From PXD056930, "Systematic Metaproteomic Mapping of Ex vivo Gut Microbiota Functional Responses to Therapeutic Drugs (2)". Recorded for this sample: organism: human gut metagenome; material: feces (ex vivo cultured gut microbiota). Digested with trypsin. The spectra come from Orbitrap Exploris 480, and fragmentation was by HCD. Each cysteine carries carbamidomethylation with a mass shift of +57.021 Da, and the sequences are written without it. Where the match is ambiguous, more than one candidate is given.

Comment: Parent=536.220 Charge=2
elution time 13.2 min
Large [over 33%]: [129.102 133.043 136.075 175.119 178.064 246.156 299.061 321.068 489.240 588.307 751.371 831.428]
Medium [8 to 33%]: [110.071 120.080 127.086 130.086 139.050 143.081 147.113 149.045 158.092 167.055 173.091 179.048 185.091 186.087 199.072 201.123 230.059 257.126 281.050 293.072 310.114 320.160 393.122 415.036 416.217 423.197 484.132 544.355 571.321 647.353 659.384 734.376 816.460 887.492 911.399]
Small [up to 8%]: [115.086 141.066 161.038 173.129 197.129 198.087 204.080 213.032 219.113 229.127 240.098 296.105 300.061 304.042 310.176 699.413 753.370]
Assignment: CCYVGADAR (prob. 99%)
Modifications: only the fixed ones
Molecular formula: C42H66N14O15S2
Calculated monoisotopic mass: 1070.4274 Da
Share of listed intensity explained: 40%
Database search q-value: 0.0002
Annotation: 133.043 = a(1); 136.075 = imm Y; 158.092 = y(1)-NH3; 175.119 = y(1); 229.127 = y(2)-NH3; 246.156 = y(2); 293.072 = a(2); 320.160 = internal-YVG; 321.068 = b(2); 484.132 = b(3); 489.240 = y(5); 588.307 = y(6); 751.371 = y(7); 911.399 = y(8)